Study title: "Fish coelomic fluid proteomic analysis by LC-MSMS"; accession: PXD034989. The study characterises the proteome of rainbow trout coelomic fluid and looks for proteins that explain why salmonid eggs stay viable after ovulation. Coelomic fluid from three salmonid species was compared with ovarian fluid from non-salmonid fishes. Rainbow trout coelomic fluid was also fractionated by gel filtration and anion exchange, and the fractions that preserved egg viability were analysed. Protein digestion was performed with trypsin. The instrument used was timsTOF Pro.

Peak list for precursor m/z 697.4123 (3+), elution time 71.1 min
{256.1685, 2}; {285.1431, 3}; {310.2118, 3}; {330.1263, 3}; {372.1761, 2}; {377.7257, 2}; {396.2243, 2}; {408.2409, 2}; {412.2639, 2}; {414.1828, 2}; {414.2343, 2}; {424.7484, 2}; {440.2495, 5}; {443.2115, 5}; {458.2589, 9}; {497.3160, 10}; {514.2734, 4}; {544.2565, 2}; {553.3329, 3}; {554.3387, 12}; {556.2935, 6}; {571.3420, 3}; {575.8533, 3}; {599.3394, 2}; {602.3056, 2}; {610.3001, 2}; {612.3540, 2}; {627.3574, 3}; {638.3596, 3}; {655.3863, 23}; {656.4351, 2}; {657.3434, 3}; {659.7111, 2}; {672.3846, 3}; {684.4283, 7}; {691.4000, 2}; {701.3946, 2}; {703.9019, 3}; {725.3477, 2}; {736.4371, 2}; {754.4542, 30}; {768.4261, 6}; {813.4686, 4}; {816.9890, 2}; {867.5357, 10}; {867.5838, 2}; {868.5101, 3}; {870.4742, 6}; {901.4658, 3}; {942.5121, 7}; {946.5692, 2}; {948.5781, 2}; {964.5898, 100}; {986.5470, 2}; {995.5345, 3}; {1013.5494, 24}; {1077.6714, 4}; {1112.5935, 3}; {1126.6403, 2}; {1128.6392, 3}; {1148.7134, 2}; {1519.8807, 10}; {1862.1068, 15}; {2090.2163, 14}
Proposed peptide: IDKTIIEEAIPIVTGPKPR
Conf.: near certain, 99%
Modifications: none | Chemical formula: C95H164N24O28 | Error: +0.2 ppm | Backbone bonds with an ion: 14 of 18 | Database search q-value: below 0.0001 | Observed mass: 2089.215 Da | Order not shown by the fragments: K3-T4, P16-R19
Annotation: 310.2118: internal-PIV, 330.1263: internal-EEA, 372.1761: internal-IEE, 377.7257: y7++, 440.2495: b4-H2O, 443.2115: internal-IEEA, 458.2589: b4, 497.3160: y4, 553.3329: b5-H2O, 554.3387: y5, 571.3420: b5, 638.3596: y6-NH3, 655.3863: y6, 656.4351: a6, 659.7111: y18+++, 684.4283: b6, 691.4000: precursor-H2O+++, 703.9019: y13++, 736.4371: y7-H2O, 754.4542: y7, 813.4686: b7, 816.9890: y15++, 867.5357: y8, 942.5121: b8, 964.5898: y9, 995.5345: b9-H2O, 1013.5494: b9, 1077.6714: y10, 1126.6403: b10, 1148.7134: y11, 1519.8807: y14, 1862.1068: y17, 2090.2163: precursor